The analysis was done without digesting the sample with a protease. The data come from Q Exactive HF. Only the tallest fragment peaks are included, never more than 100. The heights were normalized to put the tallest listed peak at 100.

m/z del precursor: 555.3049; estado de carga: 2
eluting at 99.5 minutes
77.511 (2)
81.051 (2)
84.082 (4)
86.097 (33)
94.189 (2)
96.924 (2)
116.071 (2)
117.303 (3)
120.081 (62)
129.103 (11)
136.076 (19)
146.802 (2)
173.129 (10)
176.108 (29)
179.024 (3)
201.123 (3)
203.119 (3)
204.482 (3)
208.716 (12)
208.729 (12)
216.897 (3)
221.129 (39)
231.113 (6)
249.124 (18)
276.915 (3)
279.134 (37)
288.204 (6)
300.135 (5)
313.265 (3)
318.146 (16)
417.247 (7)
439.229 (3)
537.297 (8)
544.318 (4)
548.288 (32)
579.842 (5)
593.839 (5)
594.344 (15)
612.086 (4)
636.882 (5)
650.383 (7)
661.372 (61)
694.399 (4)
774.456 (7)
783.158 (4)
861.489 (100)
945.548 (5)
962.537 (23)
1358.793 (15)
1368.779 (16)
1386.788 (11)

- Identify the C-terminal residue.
  L/I = leucine or isoleucine.

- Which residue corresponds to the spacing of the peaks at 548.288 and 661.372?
  They sit 113.084 apart, and that matches leucine or isoleucine (L/I) (residue mass 113.084).

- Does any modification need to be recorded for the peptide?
  No, nothing to report.

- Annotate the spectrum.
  {"288.204": "y2", "417.247": "y3", "548.288": "y4", "661.372": "y5", "774.456": "y6", "861.489": "y7", "962.537": "y8", "249.124": "b2", "231.113": "b2-H2O", "318.146": "b3-H2O", "544.318": "b5-H2O", "221.129": "a2", "173.129": "internal SL-CO", "201.123": "internal SL", "86.097": "L/I immonium", "120.081": "F immonium"}

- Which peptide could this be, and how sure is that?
  FTSLLMERL
Confidence: firm, 99%

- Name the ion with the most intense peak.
  m/z 861.489 is labelled y7, which refers to the last 7 residues (SLLMERL), charge 1+.

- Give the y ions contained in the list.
  y2, y3, y4, y5, y6, y7 and y8.